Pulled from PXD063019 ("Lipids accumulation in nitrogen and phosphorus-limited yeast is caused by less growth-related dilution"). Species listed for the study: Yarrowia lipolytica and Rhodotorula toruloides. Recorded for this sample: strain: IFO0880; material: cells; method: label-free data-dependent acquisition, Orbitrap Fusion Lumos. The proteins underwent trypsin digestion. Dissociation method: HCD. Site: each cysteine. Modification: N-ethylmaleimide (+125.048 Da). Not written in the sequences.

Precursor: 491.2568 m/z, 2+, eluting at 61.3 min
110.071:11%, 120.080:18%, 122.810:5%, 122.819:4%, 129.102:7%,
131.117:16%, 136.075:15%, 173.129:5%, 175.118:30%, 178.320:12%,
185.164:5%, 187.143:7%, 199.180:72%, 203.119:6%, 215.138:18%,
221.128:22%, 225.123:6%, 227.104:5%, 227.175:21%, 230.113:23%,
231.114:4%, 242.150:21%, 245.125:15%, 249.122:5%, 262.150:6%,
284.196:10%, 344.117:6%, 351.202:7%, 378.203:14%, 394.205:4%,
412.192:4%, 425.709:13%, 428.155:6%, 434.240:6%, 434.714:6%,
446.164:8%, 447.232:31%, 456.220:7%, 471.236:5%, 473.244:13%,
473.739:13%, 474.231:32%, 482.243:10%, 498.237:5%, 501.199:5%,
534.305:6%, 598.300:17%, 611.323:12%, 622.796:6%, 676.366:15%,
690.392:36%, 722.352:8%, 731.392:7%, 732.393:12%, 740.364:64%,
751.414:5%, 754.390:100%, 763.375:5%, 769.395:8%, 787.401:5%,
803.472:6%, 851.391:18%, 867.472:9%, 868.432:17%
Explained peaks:
351.202 y3 +FGK
498.237 y4 +M(ox)
611.323 y5 +L
740.364 y6 +E
434.714 y7^2+ +Q
242.150 b2 +LQ
129.102 y1-H2O
434.240 y4-CH4SO
676.366 y6-CH4SO
722.352 y6-H2O
851.391 y7-NH3
425.709 y7-H2O^2+
225.123 b2-NH3
120.080 F immonium
Assignment: LQELM(ox)FGK (secure)
Modifications: oxidation on M5 | Elemental formula: C44H72N10O13S | Monoisotopic mass: 980.5001 Da | Intensity explained: 22% | Bond coverage: 5 of 7 | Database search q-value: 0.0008 | Order not fixed by the main ion series: F6-K8